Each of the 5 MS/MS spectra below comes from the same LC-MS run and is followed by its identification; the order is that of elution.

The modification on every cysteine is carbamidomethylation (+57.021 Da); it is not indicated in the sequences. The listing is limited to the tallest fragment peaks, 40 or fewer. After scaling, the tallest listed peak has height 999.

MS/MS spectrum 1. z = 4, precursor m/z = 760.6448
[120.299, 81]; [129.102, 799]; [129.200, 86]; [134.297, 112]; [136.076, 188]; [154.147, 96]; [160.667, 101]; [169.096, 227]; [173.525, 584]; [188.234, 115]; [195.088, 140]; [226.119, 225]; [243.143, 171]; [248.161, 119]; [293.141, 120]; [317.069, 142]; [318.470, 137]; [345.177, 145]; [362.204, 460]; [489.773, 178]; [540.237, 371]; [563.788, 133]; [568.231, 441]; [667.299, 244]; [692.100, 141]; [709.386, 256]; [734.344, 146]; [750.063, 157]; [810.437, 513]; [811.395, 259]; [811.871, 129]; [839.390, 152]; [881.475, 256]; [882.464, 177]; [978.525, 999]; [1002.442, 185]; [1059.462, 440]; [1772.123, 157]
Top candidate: VNCGHVTAYGPGLTHGVVNKPATFTVNTK
Confidence: high
Other possibilities: nothing close
Monoisotopic mass: 3038.5396 Da; Bond coverage: 12 of 28; Observed mass: 3038.550 Da
Peak identities: 129.102: y1-18; 136.076: Y immonium; 169.096: int. PA; 195.088: int. GH; 248.161: y2; 345.177: y3-17; 362.204: y3; 489.773: y9^2; 540.237: a5; 568.231: b5; 667.299: b6; 709.386: y6; 810.437: y7; 811.395: b16^2; 839.390: b8; 881.475: y8; 978.525: y9; 1002.442: b9; 1059.462: b10

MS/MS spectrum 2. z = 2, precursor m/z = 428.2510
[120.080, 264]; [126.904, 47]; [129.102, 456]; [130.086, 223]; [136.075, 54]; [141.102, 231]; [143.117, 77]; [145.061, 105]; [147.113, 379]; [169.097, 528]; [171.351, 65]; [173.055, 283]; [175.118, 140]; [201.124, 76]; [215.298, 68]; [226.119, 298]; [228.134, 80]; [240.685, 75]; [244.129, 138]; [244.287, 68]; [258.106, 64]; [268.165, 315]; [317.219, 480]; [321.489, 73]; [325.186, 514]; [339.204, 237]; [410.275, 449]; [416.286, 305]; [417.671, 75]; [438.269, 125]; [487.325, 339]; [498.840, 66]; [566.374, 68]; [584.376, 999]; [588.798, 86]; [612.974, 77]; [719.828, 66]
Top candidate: [Carbamyl]-EVPAVVAK
Confidence: very high
Other possibilities: nothing close
Monoisotopic mass: 854.4862 Da; Bond coverage: 6 of 7; Observed mass: 854.487 Da
Peak identities: 129.102: y1-18; 130.086: y1-17; 141.102: int. PA-28; 145.061: a1; 147.113: y1; 169.097: int. PA; 173.055: b1; 201.124: y2-17; 244.129: a2; 268.165: int. VPA; 317.219: y3; 416.286: y4; 438.269: int. PAVVA; 487.325: y5; 584.376: y6

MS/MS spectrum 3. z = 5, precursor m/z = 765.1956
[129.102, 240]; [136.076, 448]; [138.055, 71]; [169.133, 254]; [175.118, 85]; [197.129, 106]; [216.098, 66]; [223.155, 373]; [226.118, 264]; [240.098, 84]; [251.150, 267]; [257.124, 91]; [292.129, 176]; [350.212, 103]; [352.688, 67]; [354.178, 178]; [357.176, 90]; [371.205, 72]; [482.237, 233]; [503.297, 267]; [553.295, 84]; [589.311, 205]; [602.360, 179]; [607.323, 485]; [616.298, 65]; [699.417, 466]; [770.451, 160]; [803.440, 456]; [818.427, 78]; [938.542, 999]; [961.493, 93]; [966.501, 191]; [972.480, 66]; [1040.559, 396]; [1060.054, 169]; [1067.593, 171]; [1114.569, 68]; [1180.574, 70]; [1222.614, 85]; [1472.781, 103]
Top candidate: HIPTSAPVYQQPQQQPVAQSYGGYKEPAAPVSIQR isolated at M+1
Confidence: high
Other possibilities: nothing close
Monoisotopic mass: 3819.9333 Da; Bond coverage: 16 of 34; Observed mass: 3820.942 Da (M+1 peak)
Peak identities: 136.076: Y immonium; 169.133: int. PV-28; 175.118: y1; 197.129: int. PV; 216.098: int. QS; 223.155: a2; 226.118: int. QP; 251.150: b2; 257.124: int. QQ; 292.129: int. YQ; 350.212: y6^2; 352.688: b7^2; 354.178: int. QQP; 357.176: int. PTSA; 482.237: int. QQPQ; 503.297: y4; 553.295: int. PTSAPV; 589.311: b6-18; 602.360: y5; 607.323: b6; 699.417: y6; 770.451: y7; 803.440: b8; 818.427: y15^2; 938.542: y9; 961.493: y18^2; 966.501: b9; 1067.593: y10; 1114.569: y21-18^2; 1222.614: b11; 1472.781: y14

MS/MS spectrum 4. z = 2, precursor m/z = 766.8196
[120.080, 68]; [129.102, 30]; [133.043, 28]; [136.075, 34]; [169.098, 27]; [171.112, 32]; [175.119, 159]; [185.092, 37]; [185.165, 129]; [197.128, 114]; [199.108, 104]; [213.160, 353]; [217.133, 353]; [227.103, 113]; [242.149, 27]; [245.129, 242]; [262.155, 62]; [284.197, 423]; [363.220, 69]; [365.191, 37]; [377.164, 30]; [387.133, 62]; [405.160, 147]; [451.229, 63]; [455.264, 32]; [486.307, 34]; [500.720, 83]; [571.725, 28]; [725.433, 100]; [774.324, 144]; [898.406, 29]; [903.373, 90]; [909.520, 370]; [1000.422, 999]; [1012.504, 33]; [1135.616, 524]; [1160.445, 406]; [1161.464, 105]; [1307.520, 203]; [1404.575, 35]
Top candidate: GAPFCPECYFER
Confidence: very high
Other possibilities: nothing close
Monoisotopic mass: 1531.6224 Da; Bond coverage: 8 of 11; Observed mass: 1531.625 Da
Peak identities: 120.080: F immonium; 133.043: C(cam) immonium; 136.075: Y immonium; 175.119: y1; 387.133: int. CPE; 405.160: int. PFC; 451.229: y3; 500.720: y7^2; 571.725: y8-18^2; 774.324: y5; 903.373: y6; 1000.422: y7; 1160.445: y8; 1307.520: y9; 1404.575: y10

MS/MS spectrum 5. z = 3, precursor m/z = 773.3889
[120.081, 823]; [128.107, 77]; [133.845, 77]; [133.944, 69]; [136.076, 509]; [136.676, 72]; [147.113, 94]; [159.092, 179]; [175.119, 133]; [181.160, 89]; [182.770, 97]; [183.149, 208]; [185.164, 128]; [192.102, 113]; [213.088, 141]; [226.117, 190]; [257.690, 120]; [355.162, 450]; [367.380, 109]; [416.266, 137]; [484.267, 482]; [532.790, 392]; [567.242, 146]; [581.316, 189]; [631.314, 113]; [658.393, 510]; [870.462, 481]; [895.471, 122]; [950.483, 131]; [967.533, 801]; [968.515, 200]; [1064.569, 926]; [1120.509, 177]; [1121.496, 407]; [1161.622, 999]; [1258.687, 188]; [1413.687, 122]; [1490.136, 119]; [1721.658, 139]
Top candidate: AFQPQEPDFPPPPPDLEQLR
Confidence: high
Other possibilities: nothing close
Monoisotopic mass: 2317.1379 Da; Bond coverage: 8 of 19; Observed mass: 2317.145 Da
Peak identities: 120.081: F immonium; 175.119: y1; 213.088: int. PD; 226.117: int. QP; 355.162: int. PQE; 416.266: y3; 484.267: y8^2; 532.790: y9^2; 567.242: int. PQEPD; 581.316: y10^2; 658.393: y5; 870.462: y7; 950.483: y8-17; 967.533: y8; 1064.569: y9; 1161.622: y10; 1258.687: y11

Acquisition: The sample analysed here came from Homo sapiens. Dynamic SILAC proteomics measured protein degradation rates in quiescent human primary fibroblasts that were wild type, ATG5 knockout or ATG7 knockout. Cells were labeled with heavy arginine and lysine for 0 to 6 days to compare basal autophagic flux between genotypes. Sample conditions: strain: HCA2-hTert; material: primary fibroblasts; genotype: ATG5 knockout; treatment: heavy SILAC labeling (13C6 Arg, 13C6 Lys); time: 0 days of labeling; medium: SILAC MEM with 15% dialyzed FBS; setting: confluent quiescent culture. The experiment used HCD for fragmentation.